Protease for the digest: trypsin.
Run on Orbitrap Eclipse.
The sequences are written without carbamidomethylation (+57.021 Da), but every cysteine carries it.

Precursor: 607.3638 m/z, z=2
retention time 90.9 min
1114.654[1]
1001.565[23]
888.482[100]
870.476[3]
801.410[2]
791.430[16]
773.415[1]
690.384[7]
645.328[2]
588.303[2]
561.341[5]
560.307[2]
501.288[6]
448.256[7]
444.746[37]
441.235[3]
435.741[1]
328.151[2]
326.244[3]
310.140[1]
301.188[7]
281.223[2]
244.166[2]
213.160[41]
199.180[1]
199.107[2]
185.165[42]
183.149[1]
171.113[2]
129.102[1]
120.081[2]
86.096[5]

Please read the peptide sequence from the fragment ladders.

Neutral precursor mass: 1212.713 Da, from m/z 607.3638 at charge 2+.

The y series is read from the C-terminus and starts from water plus a proton (19.018):
y2 244.166: +225.148 = possibly K + P
y3 301.188: +57.022 = G
y4 448.256: +147.068 = F
y5 561.341: +113.085 = L/I
y6 690.384: +129.043 = E
y7 791.430: +101.046 = T
y8 888.482: +97.052 = P
y9 1001.565: +113.083 = L/I
y10 1114.654: +113.089 = L/I
Difference between MH+ and the last y ion: 99.07 = V

b ladder as read from the N-terminus, with a proton (1.007) as the base:
b2 213.160: +212.153 = possibly L/I + V
b3 326.244: +113.084 = L/I

Reading, N- to C-terminus: VLLPTELFG[gap 225.148] (unresolved stretches are given as masses). I and L are not distinguished.

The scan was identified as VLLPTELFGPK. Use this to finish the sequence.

The gap of 225.148 is PK, calculated 225.148.
The peptide's calculated mass is 1212.712 Da.

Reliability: 0.99
Fragment annotation:
Imm-L/I 86.096
Imm-F 120.081
y1-H2O 129.102
int(PT-CO) 171.113
a2 185.165
int(PT) 199.107
b2 213.160
y2 244.166
y3 301.188
int(PTE-H2O) 310.140
b3 326.244
int(PTE) 328.151
y8-H2O++ 435.741
int(LPTE) 441.235
y8++ 444.746
y4 448.256
y9++ 501.288
y5 561.341
int(PTELF) 588.303
int(PTELFG) 645.328
y6 690.384
y7-H2O 773.415
y7 791.430
y8-H2O 870.476
y8 888.482
y9 1001.565
y10 1114.654